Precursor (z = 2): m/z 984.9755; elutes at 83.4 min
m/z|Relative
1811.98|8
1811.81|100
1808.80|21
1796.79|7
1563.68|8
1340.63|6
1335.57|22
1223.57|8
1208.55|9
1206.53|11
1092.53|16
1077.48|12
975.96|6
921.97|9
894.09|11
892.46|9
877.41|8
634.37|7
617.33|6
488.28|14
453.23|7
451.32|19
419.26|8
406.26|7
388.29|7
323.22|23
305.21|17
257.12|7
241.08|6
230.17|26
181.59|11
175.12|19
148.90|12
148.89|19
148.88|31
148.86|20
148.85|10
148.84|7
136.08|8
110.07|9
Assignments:
- y1, 175.12
- y4, 488.28
- y5, 617.33
- y7, 877.41
- y9, 1077.48
- y10, 1206.53
- y11, 1335.57
- y13, 1563.68
- b1, 406.26
- b3, 634.37
- b5, 892.46
- b7, 1092.53
- b8, 1223.57
- precursor-H2O²⁺, 975.96
- cleaved tag, 305.21
Proposed sequence: (tmtpro)-TIDEEAEMEELAER
Estimated confidence: near certain
Mods: a TMTpro tag on the N-terminus
Chemical formula: C75[13C]7H134N18[15N]2O33S
Precursor error: +2.3 ppm
Matched intensity: 30%
Backbone bonds with an ion: 9 of 13
Protein: HECT-type E3 ubiquitin transferase (Herc1, E9PZP8)
Residues: 1346-1359
Protein's organism: Mus musculus
Order taken from the database: I2-D3, A6-E7, L11-E13

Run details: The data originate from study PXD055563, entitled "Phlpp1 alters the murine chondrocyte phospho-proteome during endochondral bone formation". Taxonomy: Mus musculus. Cell lysis in SDS/TEAB, S-trap trypsin digestion, TMTpro labelling, basic pH fractionation into 12 concatenated fractions; part analysed as total proteome, rest Fe-NTA phosphopeptide enriched; nanoLC C18 120 min gradient, Orbitrap Eclipse DDA. The sample: material: chondrocytes; extract: total protein (unenriched); fraction: 11. Digestion: trypsin.